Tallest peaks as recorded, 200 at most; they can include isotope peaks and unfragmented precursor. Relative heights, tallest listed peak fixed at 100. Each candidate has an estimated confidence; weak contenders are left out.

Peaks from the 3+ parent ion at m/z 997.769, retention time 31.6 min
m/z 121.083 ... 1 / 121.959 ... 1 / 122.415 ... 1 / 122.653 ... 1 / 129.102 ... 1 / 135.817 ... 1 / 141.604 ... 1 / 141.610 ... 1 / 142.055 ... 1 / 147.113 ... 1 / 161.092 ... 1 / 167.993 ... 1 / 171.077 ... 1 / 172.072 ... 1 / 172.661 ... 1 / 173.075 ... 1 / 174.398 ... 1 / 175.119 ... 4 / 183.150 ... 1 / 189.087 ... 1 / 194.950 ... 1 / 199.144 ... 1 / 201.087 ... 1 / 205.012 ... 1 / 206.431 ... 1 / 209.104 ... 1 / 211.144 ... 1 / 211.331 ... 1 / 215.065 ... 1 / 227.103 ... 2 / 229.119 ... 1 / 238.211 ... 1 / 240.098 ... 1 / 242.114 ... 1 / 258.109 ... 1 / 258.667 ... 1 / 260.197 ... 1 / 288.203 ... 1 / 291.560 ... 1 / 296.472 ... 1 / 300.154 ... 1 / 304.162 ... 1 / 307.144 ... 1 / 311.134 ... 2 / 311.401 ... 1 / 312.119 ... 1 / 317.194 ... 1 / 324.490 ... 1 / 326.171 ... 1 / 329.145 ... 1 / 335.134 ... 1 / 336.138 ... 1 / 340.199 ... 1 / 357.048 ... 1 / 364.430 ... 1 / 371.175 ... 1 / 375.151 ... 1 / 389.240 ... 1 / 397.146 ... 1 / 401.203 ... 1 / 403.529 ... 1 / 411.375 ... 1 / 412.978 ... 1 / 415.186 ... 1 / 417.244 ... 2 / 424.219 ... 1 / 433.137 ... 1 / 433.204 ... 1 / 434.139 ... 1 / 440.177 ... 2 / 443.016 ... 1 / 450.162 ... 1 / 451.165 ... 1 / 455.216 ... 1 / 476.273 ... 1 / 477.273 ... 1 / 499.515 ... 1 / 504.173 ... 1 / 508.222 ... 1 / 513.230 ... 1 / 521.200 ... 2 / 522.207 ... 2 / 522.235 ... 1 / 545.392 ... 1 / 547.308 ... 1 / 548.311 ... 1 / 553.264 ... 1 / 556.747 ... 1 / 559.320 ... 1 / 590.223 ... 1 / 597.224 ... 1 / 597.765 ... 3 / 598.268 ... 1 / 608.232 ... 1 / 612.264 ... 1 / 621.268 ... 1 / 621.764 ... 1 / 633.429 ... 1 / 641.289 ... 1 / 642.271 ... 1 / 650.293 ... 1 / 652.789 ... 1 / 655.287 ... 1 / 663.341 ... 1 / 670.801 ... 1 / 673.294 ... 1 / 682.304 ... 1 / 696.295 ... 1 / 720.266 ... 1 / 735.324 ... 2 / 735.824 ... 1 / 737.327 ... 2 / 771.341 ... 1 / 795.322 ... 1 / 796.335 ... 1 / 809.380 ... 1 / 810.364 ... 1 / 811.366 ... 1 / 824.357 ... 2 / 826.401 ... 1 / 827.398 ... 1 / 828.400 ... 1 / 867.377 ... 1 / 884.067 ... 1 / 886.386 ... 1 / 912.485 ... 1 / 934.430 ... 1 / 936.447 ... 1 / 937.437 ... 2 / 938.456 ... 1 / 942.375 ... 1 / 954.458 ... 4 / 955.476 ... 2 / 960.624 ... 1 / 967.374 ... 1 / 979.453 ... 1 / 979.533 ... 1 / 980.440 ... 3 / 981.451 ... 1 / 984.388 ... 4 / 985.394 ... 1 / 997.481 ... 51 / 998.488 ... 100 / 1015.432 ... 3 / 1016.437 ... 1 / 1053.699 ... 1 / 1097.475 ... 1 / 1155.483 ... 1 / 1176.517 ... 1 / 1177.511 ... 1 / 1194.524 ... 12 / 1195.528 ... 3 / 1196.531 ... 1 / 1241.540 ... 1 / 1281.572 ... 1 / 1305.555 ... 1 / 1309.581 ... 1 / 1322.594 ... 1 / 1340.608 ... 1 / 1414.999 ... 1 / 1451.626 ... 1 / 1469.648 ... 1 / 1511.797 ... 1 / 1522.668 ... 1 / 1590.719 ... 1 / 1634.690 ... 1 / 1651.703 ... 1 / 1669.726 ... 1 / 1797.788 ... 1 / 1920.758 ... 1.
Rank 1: STAN[Deamidated]GPDKNEPEVEAEQPLC[Carbamidomethyl]SSQSQC[Carbamidomethyl]K
P(correct): 95%
Close rivals: STANGPDKN[Deamidated]EPEVEAEQPLC[Carbamidomethyl]SSQSQC[Carbamidomethyl]K (confidence 5%)
Mods: deamidation on N4, carbamidomethylation on C20 and carbamidomethylation on C26 | Formula: C119H191N35O51S2 | Theoretical neutral mass: 2990.2870 Da | Share of listed intensity explained: 23% | Bond coverage: 19 of 26
Fragment matches (best match): 1194.524 is y10, 984.388 is y8, 1195.528 is y10 iso1, 597.765 is y10^2, 1015.432 is b10, 824.357 is y7, 737.327 is y6, 227.103 is internal EP, 311.134 is internal AEQ-18, 735.324 is b14^2, 1305.555 is y11-17, 201.087 is internal EA, 1097.475 is y9, 522.235 is y4, 242.114 is b3-18, 670.801 is b13^2, 652.789 is y11-18^2, 1322.594 is y11, 1241.540 is b12, 867.377 is y15-17^2, 650.293 is y5, 1522.668 is y13, 1451.626 is y12, 556.747 is b11^2, 1176.517 is y10-18, 307.144 is y2, 326.171 is internal PEV, 1016.437 is b10 iso1, 1651.703 is y14, 240.098 is internal EQ-18, 1469.648 is b14, 371.175 is internal PLC[Carbamidomethyl], 598.268 is y10^2 iso1, 1797.788 is b17, 129.102 is y1-18, 171.077 is b2-18, 329.145 is internal AEQ, 612.264 is b12-18^2, 1634.690 is y14-17, 1177.511 is y10-18 iso1, 189.087 is b2, 1669.726 is b16, 621.268 is b12^2, 1196.531 is y10 iso2, 147.113 is y1, 375.151 is b4, 211.144 is internal PL, 161.092 is a2, 985.394 is y8 iso1, 621.764 is b12^2 iso1, 735.824 is b14^2 iso1, 183.150 is internal PL-28, 673.294 is internal PLC[Carbamidomethyl]SSQ, 1340.608 is b13, 508.222 is b10^2, 886.386 is b9, 300.154 is internal VEA, 258.109 is internal EQ, 455.216 is internal EPEV, 229.119 is internal EV

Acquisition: This sample is of Homo sapiens origin. Sample conditions: clinical group: histologically normal; time: adult; material: CD4+ T cells; extract: basic reversed-phase peptide fractionation; method: basic reversed-phase fractionation, LTQ Orbitrap Elite; fraction: 04. Cleaved with trypsin. The peptide ions were fragmented by HCD.